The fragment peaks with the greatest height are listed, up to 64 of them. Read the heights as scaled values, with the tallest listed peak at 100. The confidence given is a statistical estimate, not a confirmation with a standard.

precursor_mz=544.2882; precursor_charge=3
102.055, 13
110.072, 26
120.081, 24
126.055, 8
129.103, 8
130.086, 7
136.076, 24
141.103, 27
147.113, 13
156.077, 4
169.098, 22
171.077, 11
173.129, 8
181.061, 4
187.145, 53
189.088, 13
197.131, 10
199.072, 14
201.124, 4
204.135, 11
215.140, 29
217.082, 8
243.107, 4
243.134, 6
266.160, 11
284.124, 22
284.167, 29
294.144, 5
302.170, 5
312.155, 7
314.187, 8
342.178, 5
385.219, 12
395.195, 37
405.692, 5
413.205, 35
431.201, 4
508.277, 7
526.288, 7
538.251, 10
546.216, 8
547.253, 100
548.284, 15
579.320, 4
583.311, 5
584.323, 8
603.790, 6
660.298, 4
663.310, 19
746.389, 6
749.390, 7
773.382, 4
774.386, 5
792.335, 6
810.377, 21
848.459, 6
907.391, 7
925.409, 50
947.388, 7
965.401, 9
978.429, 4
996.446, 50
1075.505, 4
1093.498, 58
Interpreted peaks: 147.113 -> y1, 284.167 -> y2, 583.311 -> y5, 746.389 -> y6, 129.103 -> y1-H2O, 130.086 -> y1-NH3, 266.160 -> y2-H2O, 102.055 -> imm E, 110.072 -> imm H, 136.076 -> imm Y
Match: YAHMVGLLYGIEHK
Conf.: 90%
Alternatives: none close
Calculated mass: 1629.8337 Da
Error: +5.5 ppm
Matched intensity: 14%
Bonds covered: 4 of 13
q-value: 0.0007
Protein match: Small ribosomal subunit protein mS27 (MRP13, P12686)
Stretches of unproven order: Y1-L8, G10-E12

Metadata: Species of origin: Saccharomyces cerevisiae. Experimental condition: material: mitochondria; genotype: wild type; method: Orbitrap Exploris 480, DDA positive mode. The proteins were cleaved with trypsin. Fragmentation = HCD.